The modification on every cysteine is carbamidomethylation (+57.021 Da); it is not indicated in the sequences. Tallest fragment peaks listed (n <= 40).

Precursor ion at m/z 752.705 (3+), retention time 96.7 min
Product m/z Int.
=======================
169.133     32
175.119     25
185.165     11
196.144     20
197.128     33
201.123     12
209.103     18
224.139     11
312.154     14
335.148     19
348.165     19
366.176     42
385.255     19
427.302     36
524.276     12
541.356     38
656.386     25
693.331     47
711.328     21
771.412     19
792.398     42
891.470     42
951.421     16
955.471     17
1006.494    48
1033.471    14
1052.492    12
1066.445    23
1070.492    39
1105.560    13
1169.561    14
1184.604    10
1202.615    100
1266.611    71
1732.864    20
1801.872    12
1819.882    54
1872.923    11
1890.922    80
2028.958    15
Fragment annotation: y1 +R (175.119), y3 +PI (385.255), y4 +R (541.356), y5 +D (656.386), y6 +D (771.412), y10 (1184.604), y16 (1732.864), y17 +S (1819.882), y18 +A (1890.922), b3 +DLH (366.176), y17-H2O (1801.872), y18-H2O (1872.923), b3-H2O (348.165), a2 (201.123)
Leading candidate: DLHASGFSLSGAQVDDDRPIR
Estimated confidence: 90%
PTMs: none
Chemical formula: C95H150N30O34
Explained intensity: 34%

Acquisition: The sample material stems from Schistosoma mansoni. Sample details: material: male head; time: adult, 45 days after mouse infection; sex: male. Enzymatic digestion was performed using trypsin.